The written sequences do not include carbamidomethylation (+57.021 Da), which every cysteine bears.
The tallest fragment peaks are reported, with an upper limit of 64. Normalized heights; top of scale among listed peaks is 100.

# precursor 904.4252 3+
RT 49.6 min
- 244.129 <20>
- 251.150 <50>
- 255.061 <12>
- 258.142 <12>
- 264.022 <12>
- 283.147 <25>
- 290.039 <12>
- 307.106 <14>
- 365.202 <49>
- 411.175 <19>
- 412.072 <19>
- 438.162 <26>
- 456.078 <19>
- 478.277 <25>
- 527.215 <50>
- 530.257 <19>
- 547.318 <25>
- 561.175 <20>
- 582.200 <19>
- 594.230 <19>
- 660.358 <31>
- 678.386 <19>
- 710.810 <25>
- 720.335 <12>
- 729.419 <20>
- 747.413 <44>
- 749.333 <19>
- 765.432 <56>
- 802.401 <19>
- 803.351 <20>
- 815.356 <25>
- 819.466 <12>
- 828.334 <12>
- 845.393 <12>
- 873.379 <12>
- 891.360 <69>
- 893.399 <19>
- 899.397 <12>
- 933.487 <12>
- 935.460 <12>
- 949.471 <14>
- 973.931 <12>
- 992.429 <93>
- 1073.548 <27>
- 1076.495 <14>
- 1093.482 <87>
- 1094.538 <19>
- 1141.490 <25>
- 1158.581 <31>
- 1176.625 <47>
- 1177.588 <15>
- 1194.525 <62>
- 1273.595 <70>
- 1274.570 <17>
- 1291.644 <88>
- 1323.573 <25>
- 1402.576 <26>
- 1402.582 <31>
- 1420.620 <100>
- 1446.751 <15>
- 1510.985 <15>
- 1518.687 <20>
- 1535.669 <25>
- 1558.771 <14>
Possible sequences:
* IHNISLSPANEDPETTTGNNQDSEK (0.90)
Modifications: none; Formula: C110H175N33O47; Neutral mass: 2710.254 Da; Residues the ladder does not order: I1-H2, N3-I4, S5-L6, P8-E11, T17-K25
Assigned peaks:
- 244.129 <20> = unknown
- 251.150 <50> = b2+
- 255.061 <12> = unknown
- 258.142 <12> = y2-H2O+
- 264.022 <12> = unknown
- 283.147 <25> = unknown
- 290.039 <12> = unknown
- 307.106 <14> = unknown
- 365.202 <49> = unknown
- 411.175 <19> = unknown
- 412.072 <19> = unknown
- 438.162 <26> = unknown
- 456.078 <19> = unknown
- 478.277 <25> = b4+
- 527.215 <50> = unknown
- 530.257 <19> = unknown
- 547.318 <25> = unknown
- 561.175 <20> = unknown
- 582.200 <19> = unknown
- 594.230 <19> = unknown
- 660.358 <31> = unknown
- 678.386 <19> = b6+
- 710.810 <25> = y13++
- 720.335 <12> = unknown
- 729.419 <20> = unknown
- 747.413 <44> = b7-H2O+
- 749.333 <19> = unknown
- 765.432 <56> = b7+
- 802.401 <19> = unknown
- 803.351 <20> = unknown
- 815.356 <25> = unknown
- 819.466 <12> = unknown
- 828.334 <12> = unknown
- 845.393 <12> = unknown
- 873.379 <12> = y8-H2O+
- 891.360 <69> = unknown
- 893.399 <19> = unknown
- 899.397 <12> = unknown
- 933.487 <12> = unknown
- 935.460 <12> = unknown
- 949.471 <14> = unknown
- 973.931 <12> = y18++
- 992.429 <93> = y9+
- 1073.548 <27> = unknown
- 1076.495 <14> = unknown
- 1093.482 <87> = y10+
- 1094.538 <19> = unknown
- 1141.490 <25> = unknown
- 1158.581 <31> = b11-H2O+
- 1176.625 <47> = unknown
- 1177.588 <15> = unknown
- 1194.525 <62> = y11+
- 1273.595 <70> = b12-H2O+
- 1274.570 <17> = b24-NH3++
- 1291.644 <88> = b12+
- 1323.573 <25> = y12+
- 1402.576 <26> = unknown
- 1402.582 <31> = y13-H2O+
- 1420.620 <100> = y13+
- 1446.751 <15> = unknown
- 1510.985 <15> = unknown
- 1518.687 <20> = unknown
- 1535.669 <25> = y14+
- 1558.771 <14> = unknown

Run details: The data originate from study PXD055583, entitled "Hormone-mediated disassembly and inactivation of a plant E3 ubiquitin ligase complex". Source species: Arabidopsis thaliana. The study asks how the hormone abscisic acid (ABA) stabilizes its receptor PYL8 by affecting the assembly of CRL4-CDDD E3 ubiquitin ligase complexes and their association with the COP9 signalosome (CSN) in Arabidopsis. Proteomic analysis was used to identify proteins associated with these complexes. Digested with trypsin. Instrument: TripleTOF 5600.